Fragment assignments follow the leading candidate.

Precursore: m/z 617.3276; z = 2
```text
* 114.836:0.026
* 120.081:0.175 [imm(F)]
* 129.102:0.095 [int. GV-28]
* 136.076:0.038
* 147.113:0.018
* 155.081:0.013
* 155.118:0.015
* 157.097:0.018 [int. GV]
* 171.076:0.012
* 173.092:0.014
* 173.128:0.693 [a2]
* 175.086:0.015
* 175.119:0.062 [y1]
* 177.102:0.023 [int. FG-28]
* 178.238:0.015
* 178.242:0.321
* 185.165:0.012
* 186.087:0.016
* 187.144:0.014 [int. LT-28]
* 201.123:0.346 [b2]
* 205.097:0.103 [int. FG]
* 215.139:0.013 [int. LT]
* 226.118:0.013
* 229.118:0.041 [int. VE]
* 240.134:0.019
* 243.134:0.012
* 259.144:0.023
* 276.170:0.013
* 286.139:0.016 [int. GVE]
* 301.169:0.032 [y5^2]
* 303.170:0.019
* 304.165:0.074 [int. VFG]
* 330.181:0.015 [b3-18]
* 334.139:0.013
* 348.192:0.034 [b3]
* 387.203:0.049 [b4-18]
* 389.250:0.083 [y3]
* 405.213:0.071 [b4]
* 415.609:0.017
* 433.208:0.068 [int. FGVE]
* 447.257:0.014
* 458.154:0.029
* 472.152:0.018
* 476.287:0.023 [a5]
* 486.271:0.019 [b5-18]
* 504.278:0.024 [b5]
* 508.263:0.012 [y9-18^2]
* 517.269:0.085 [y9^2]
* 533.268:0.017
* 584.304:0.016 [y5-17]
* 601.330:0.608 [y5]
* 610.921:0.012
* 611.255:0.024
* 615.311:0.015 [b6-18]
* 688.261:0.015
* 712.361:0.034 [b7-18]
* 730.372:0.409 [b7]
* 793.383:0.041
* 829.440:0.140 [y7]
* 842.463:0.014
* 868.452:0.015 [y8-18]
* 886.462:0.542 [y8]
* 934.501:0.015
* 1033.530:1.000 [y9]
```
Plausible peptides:
* TVFGVEPDLTR 0.99
Modifications: none; Chemical formula: C55H88N14O18; Theoretical neutral mass: 1232.6401 Da; Mass error: +0.4 ppm; Cleavages seen: 8 of 10; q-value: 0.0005; Protein match: Cytosolic non-specific dipeptidase (CNDP2, Q96KP4); Location: 403-413; Taxon: Homo sapiens; Precursor neutral mass: 1232.641 Da

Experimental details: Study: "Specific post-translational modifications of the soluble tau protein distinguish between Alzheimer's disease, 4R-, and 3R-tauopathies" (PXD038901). The sample material stems from Homo sapiens. Experimental condition: material: post mortem brain cortex. Digest: trypsin. MS2 spectra: HCD, acquired on Orbitrap Fusion Lumos.